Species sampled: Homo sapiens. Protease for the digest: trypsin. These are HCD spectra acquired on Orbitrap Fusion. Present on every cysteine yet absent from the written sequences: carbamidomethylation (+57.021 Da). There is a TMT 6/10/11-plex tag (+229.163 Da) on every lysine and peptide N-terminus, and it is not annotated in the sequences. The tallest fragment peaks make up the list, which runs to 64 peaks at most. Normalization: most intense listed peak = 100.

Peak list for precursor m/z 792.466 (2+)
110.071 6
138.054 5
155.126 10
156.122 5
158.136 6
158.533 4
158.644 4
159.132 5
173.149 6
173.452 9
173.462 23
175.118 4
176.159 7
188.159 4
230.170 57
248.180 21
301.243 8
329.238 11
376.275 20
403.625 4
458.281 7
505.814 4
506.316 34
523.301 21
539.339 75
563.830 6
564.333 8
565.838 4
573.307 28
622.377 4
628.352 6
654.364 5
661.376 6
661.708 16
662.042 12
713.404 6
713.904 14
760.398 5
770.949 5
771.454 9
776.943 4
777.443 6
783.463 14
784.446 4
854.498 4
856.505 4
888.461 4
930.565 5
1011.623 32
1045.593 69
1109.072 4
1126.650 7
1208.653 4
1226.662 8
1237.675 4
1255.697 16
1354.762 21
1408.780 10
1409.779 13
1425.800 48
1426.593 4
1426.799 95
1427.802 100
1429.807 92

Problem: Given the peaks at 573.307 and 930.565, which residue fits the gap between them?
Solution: They sit 357.258 apart, and that matches lysine (K) with a TMT 6/10/11-plex tag (residue mass 357.258).

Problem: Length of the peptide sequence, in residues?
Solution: 7 residues.

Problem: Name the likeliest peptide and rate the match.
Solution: VEDKDYK
Est. probability: 99%

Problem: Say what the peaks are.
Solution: whole tag 230.170, a1 301.243, b1 329.238, y1 376.275, b2 458.281, y4²⁺ 506.316, b5²⁺ 523.301, y2 539.339, y5²⁺ 563.830, b3 573.307, y6²⁺ 628.352, y3 654.364, precursor-H2O²⁺ 783.463, b4 930.565, y4 1011.623, b5 1045.593, y5 1126.650, b6 1208.653, y6-H2O 1237.675, y6 1255.697